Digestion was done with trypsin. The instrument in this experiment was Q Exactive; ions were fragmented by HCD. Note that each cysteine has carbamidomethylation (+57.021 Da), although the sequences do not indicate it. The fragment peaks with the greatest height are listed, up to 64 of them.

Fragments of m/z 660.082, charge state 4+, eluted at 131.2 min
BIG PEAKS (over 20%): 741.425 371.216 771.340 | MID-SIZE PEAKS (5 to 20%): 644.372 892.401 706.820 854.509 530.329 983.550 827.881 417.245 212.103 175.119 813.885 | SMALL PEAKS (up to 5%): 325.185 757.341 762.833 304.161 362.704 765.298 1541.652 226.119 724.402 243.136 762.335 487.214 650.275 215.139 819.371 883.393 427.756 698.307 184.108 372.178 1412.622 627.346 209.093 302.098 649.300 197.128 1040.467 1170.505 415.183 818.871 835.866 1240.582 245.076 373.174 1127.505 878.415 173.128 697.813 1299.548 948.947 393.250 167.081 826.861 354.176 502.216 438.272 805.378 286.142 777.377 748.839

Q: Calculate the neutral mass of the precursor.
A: In daltons, 2636.299, from (m/z − 1.00728) × 4.

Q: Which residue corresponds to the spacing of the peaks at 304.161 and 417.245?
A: The difference is 113.084, which corresponds to leucine or isoleucine (L/I), residue mass 113.084.

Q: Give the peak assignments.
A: 175.12 (y1), 184.11 (int. PN-CO), 212.10 (int. PN), 226.12 (b2-NH3), 245.08 (int. ED), 286.14 (int. LGD), 302.10 (int. GDE), 304.16 (y2), 325.19 (int. IPN), 354.18 (b3-H2O), 362.70 (y6-NH3^2+), 371.22 (y6^2+), 372.18 (int. EIE), 373.17 (int. KED), 415.18 (int. LGDE), 417.25 (y3), 427.76 (y7^2+), 438.27 (int. IPNL), 487.21 (b4), 530.33 (y4), 627.35 (y5-NH3), 644.37 (y5), 649.30 (b11^2+), 650.28 (b5), 697.81 (b12-H2O^2+), 698.31 (b12-NH3^2+), 706.82 (b12^2+), 724.40 (y6-NH3), 741.43 (y6), 762.34 (b13-H2O^2+), 762.83 (b13-NH3^2+), 765.30 (b6), 771.34 (b13^2+), 818.87 (b14-H2O^2+), 819.37 (b14-NH3^2+), 827.88 (b14^2+), 854.51 (y7), 883.39 (b15-H2O^2+), 892.40 (b15^2+), 948.95 (b16^2+), 983.55 (y8), 1040.47 (b8), 1127.51 (b9), 1240.58 (b10), 1412.62 (b12)

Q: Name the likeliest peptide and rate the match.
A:
#1 NKEDYDKFSLGDEIEIPNLIER (secure, 99%)

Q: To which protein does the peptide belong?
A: Aconitate hydratase A (aco, O67656), residues 587 to 608.

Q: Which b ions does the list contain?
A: b4, b5, b6, b8, b9, b10, b11, b12, b13, b14, b15 and b16.